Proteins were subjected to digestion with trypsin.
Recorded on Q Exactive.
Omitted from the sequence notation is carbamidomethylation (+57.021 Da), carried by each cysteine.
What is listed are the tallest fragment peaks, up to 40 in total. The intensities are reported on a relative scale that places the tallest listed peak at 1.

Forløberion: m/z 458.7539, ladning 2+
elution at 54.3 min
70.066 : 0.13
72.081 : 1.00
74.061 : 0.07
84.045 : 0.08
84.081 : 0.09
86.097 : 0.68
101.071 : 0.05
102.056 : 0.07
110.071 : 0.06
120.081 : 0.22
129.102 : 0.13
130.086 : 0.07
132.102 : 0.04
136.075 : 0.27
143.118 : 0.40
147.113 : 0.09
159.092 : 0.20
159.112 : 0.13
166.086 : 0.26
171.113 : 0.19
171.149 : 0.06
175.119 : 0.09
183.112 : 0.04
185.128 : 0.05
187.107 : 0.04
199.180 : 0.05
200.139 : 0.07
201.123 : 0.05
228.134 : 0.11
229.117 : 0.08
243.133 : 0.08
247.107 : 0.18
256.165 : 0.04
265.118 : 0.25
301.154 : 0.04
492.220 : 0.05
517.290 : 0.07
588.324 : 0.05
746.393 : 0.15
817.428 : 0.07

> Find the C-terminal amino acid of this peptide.
Arginine, symbol R.

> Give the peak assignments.
72.081 is immonium V, 74.061 is immonium T, 143.118 is a2, 159.092 is immonium W, 171.113 is b2, 175.119 is y1, 200.139 is a3, 228.134 is b3, 517.290 is y4, 588.324 is y5, 746.393 is y7, 817.428 is y8

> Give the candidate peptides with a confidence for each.
VAGTAGWVR
ID confidence: very high

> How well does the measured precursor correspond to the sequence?
With a calculated m/z of 458.7536, the error comes to +0.7 ppm.

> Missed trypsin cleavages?
Count: 0.

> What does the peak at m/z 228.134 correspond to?
m/z 228.134 is labelled b3, which refers to the first 3 residues (VAG), charge 1+.

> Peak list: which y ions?
y1, y4, y5, y7 and y8.